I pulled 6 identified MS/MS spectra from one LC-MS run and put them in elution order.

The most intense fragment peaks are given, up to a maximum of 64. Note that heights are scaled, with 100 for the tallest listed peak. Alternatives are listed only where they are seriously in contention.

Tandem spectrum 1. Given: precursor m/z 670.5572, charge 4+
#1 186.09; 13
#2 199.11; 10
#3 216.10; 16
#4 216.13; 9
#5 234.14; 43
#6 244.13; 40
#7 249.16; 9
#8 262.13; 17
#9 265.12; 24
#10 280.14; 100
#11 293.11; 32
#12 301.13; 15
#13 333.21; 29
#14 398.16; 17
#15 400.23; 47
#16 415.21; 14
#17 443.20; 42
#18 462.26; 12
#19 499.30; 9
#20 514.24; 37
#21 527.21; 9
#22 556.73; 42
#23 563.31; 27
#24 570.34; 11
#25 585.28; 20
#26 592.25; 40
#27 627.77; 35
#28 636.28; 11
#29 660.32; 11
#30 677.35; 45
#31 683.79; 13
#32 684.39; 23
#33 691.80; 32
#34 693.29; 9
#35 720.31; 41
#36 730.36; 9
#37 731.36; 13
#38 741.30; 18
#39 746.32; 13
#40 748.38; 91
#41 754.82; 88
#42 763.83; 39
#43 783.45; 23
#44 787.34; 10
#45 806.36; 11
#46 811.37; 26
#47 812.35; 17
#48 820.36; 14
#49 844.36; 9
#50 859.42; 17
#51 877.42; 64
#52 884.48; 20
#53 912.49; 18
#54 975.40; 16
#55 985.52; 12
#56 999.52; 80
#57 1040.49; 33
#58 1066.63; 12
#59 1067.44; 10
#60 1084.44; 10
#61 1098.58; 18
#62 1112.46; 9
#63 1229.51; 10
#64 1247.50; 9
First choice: AAHYAASDGMHAAQGSLYEANTEVSK (very strong, 99%)
Precursor mass error: -1.3 ppm
Protein match: Chromosome partition protein Smc (smc, Q1LNG7)
Neutral mass: 2678.200 Da
Identified fragments: int(QG) 186.09; int(NT) 216.10; y2-H2O+ 216.13; y2+ 234.14; b3-H2O+ 262.13; int(YE-CO) 265.12; b3+ 280.14; int(YE) 293.11; int(HY) 301.13; y3+ 333.21; a4+ 415.21; b4+ 443.20; y4+ 462.26; b5+ 514.24; b11++ 556.73; y5+ 563.31; b6+ 585.28; b12++ 592.25; b13++ 627.77; y6-NH3+ 660.32; y6+ 677.35; b14++ 691.80; b15++ 720.31; y7-H2O+ 730.36; y7-NH3+ 731.36; y7+ 748.38; b16-H2O++ 754.82; b16++ 763.83; b8+ 787.34; b17-H2O++ 811.37; b17++ 820.36; b9+ 844.36; y8-H2O+ 859.42; y8+ 877.42; b10+ 975.40; y9+ 1040.49; b11+ 1112.46
Further peaks fit a co-eluting peptide: SGVVSEVNAVPGAR (2+, m/z 671.36): b3+ 244.13; y4+ 400.23; y5+ 499.30; y6+ 570.34; y8+ 783.45; y9+ 912.49; y10+ 999.52; y11+ 1098.58

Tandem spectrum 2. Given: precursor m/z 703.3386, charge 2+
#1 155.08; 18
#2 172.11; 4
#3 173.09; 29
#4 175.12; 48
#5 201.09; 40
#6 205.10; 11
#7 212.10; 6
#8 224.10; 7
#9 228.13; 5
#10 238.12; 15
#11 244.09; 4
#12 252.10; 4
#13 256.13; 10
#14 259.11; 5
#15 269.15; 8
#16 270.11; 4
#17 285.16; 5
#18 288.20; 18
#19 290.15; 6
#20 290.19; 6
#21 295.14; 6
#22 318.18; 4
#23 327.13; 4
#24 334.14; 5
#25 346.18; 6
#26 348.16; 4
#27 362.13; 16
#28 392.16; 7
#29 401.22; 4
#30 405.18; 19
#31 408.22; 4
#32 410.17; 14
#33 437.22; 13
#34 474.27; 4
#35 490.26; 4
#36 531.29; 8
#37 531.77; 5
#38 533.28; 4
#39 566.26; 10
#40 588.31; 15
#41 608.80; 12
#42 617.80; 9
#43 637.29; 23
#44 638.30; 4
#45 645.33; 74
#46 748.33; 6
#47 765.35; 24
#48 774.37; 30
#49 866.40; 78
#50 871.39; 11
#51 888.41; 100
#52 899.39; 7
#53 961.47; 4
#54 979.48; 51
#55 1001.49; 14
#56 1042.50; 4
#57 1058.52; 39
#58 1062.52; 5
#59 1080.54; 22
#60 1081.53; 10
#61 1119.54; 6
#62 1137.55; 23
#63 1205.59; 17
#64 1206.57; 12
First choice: AEFGINEGGGGELR (very strong, 99%)
Precursor mass error: -0.5 ppm
Protein match: Peptidase M20 dimerisation domain-containing protein (Rmet_3665, Q1LH39)
Neutral mass: 1404.663 Da
Identified fragments: a2+ 173.09; y1+ 175.12; b2+ 201.09; int(FG) 205.10; int(IN) 228.13; int(NE) 244.09; int(GIN) 285.16; y2+ 288.20; int(FGI) 318.18; int(EFG) 334.14; b3+ 348.16; b4+ 405.18; y4+ 474.27; y5+ 531.29; y6+ 588.31; y7+ 645.33; y8+ 774.37; y9-NH3+ 871.39; y9+ 888.41; y10+ 1001.49; y11+ 1058.52; y12+ 1205.59
Further peaks fit a co-eluting peptide: DGPGTLTQAEFDR (2+, m/z 703.83): b3+ 270.11; y2+ 290.15; b4+ 327.13; y3+ 437.22; y4+ 566.26; y5+ 637.29; y6+ 765.35; y7+ 866.40; y8+ 979.48; y10+ 1137.55

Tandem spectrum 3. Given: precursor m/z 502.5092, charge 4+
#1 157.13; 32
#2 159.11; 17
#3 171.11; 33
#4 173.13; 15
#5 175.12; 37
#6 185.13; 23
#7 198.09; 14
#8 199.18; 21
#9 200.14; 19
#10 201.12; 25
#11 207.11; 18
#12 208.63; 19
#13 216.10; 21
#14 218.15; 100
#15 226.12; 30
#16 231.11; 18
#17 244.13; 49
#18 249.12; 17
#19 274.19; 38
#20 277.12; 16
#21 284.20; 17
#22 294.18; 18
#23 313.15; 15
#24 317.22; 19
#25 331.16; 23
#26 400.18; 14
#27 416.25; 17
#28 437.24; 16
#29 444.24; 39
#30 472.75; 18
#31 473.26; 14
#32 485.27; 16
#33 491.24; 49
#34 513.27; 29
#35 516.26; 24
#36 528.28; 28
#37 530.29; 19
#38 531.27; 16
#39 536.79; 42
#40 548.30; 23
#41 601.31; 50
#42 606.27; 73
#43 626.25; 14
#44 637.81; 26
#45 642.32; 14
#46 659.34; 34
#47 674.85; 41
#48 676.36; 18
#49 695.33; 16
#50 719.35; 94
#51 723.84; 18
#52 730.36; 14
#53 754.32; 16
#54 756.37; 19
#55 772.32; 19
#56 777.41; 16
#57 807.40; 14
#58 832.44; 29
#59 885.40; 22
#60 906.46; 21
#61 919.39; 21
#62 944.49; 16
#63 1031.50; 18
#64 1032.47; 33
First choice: KDSISQFEQAGRDDLVAK (very strong, 99%)
Precursor mass error: +0.4 ppm
Protein match: GatB/YqeY domain-containing protein (Rmet_2608, Q1LK41)
Neutral mass: 2006.008 Da
Identified fragments: y3++ 159.11; y2-H2O+ 200.14; y2-NH3+ 201.12; y2+ 218.15; b2-H2O+ 226.12; b2+ 244.13; int(LVA) 284.20; b3-H2O+ 313.15; y3+ 317.22; b3+ 331.16; a4+ 416.25; y8++ 437.24; b4+ 444.24; b5-H2O+ 513.27; y10-NH3++ 528.28; b5+ 531.27; y10++ 536.79; y11++ 601.31; b6+ 659.34; y12++ 674.85; y13-NH3++ 730.36

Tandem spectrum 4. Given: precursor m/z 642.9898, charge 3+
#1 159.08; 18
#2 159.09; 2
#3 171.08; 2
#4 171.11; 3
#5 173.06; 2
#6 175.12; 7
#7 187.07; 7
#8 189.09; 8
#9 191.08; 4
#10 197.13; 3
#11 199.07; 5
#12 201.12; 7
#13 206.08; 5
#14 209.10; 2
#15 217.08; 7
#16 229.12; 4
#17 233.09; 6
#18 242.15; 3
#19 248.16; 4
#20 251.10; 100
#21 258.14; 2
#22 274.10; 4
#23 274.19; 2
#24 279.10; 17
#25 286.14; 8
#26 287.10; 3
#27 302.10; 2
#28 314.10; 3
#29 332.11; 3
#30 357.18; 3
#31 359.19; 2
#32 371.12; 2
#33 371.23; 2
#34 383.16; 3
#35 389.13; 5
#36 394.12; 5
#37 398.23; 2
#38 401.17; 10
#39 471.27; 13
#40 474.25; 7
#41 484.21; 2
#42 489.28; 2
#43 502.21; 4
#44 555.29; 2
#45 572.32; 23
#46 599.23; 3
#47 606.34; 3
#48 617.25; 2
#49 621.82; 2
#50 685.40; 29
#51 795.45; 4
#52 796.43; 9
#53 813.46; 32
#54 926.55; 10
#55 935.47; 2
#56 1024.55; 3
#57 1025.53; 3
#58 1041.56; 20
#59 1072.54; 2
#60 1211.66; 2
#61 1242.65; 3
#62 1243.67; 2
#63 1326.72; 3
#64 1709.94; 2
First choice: DADGNVIAVHANYLPETK (strong, 90%)
Precursor mass error: -0.4 ppm
Protein match: Glutamine--tRNA ligase (glnS, Q1LQ72)
Neutral mass: 1925.948 Da
Identified fragments: a2+ 159.08; b2+ 187.07; y4-NH3++ 229.12; y2+ 248.16; a3+ 274.10; b3+ 302.10; y3-H2O+ 359.19; y4+ 474.25; y11++ 621.82; y8+ 935.47; y9+ 1072.54; y11+ 1242.65

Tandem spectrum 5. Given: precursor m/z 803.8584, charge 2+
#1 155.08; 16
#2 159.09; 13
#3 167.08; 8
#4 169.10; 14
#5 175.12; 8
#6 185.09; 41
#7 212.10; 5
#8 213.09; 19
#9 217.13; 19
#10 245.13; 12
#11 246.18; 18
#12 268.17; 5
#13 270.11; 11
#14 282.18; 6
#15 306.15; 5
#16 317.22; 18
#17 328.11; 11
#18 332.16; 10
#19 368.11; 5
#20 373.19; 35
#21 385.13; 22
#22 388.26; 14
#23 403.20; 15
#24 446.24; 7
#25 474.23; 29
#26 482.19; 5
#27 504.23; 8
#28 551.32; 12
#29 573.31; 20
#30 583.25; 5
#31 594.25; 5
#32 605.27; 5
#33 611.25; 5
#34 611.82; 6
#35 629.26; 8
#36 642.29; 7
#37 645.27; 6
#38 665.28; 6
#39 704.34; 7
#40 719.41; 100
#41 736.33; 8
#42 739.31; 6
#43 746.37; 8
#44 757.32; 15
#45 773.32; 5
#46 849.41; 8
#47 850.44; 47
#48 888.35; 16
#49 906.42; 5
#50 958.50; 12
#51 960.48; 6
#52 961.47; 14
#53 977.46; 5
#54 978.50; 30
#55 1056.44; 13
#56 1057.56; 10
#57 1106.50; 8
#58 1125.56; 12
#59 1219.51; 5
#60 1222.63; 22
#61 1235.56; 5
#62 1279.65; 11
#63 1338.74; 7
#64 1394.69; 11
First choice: ANWEQELAAMC[Carbamidomethyl]QR (strong, 90%)
Precursor mass error: -0.3 ppm
Protein match: Tyrosine aminotransferase, tyrosine-repressible, PLP-dependent (tyrB, Q1LDI7)
Neutral mass: 1605.702 Da
Identified fragments: imm(W) 159.09; y1+ 175.12; y4+ 594.25; b5+ 629.26; y5+ 665.28; y6+ 736.33; y7+ 849.41; y9+ 1106.50; y10+ 1235.56

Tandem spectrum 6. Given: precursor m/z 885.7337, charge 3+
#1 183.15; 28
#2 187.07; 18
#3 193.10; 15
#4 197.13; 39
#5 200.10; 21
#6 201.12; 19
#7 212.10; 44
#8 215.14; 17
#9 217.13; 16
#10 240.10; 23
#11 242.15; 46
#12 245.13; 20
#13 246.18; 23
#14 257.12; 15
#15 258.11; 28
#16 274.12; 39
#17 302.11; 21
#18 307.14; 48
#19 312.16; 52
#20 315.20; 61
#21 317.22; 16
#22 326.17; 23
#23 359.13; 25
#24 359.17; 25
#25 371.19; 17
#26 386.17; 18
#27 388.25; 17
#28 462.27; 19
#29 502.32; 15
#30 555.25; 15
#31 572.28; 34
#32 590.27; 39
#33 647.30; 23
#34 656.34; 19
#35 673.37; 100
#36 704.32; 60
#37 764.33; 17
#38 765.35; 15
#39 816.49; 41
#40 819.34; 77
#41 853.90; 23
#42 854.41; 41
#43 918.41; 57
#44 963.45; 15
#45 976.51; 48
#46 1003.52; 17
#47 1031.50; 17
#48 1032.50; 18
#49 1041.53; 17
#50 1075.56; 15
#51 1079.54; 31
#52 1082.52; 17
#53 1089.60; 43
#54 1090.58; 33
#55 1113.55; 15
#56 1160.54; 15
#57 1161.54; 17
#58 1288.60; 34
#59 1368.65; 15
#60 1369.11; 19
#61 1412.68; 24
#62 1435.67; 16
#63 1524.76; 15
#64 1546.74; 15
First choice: DWGYELAQQEFGAELVDGGPWC[Carbamidomethyl]K (very strong, 99%)
Precursor mass error: +1.7 ppm
Protein match: Isocitrate dehydrogenase [NADP] (icd, Q1LJA8)
Neutral mass: 2654.179 Da
Identified fragments: int(GGP) 212.10; int(GAE-H2O) 240.10; int(GAE) 258.11; a2+ 274.12; b2+ 302.11; y2+ 307.14; b3+ 359.13; int(GAEL) 371.19; int(QQE) 386.17; y4+ 590.27; y5+ 647.30; y6+ 704.32; b6+ 764.33; y7+ 819.34; y8+ 918.41; y9+ 1031.50; y9+ M+1 1032.50; y10+ 1160.54; y10+ M+1 1161.54; y12+ 1288.60; y13+ 1435.67
Further peaks fit a co-eluting peptide: AGIIETNFREETETDLFGEQAVLC[Carbamidomethyl]GGTVELIK (4+, m/z 885.69): b3+ 242.15; y4+ 502.32; y9+ 976.51; y10+ 1089.60

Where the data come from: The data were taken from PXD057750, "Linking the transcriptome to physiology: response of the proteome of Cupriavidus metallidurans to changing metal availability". The material is from Cupriavidus metallidurans CH34. Conditions of this sample: medium: Tris-buffered mineral salt medium with sodium gluconate. Digestion: trypsin. Instrument: Orbitrap Exploris 480 (fragmentation by HCD).